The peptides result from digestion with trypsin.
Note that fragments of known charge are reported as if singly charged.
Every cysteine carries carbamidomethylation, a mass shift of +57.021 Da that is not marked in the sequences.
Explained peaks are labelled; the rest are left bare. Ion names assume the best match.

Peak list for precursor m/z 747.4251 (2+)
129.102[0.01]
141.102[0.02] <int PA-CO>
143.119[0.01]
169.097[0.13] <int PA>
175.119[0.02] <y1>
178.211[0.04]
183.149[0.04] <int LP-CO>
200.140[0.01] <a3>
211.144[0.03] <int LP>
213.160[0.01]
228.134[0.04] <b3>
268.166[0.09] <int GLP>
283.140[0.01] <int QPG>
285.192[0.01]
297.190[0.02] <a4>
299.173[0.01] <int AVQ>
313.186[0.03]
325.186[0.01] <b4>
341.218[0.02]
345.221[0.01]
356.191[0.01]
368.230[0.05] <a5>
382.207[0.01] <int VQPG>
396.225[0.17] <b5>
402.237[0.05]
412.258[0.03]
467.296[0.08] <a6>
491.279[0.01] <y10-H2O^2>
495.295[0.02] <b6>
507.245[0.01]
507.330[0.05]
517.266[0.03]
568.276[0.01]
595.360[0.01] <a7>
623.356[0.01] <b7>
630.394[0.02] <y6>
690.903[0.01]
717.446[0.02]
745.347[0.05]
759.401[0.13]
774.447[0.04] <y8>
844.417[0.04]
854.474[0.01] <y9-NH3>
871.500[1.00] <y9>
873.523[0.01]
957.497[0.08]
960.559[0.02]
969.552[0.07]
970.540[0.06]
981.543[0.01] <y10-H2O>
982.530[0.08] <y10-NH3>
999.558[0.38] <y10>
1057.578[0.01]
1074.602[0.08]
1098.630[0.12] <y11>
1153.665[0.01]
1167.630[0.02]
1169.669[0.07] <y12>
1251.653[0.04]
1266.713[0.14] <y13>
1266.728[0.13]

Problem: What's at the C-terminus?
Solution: It is arginine (R).

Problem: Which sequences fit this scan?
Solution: GGLPAVQPGSGLTALR [high, 99%]

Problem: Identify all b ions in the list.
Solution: b3, b4, b5, b6 and b7.

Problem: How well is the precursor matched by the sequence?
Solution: That is an error of -0.4 ppm, since the calculated m/z is 747.4254.

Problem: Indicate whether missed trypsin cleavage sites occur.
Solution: Missed cleavages: none.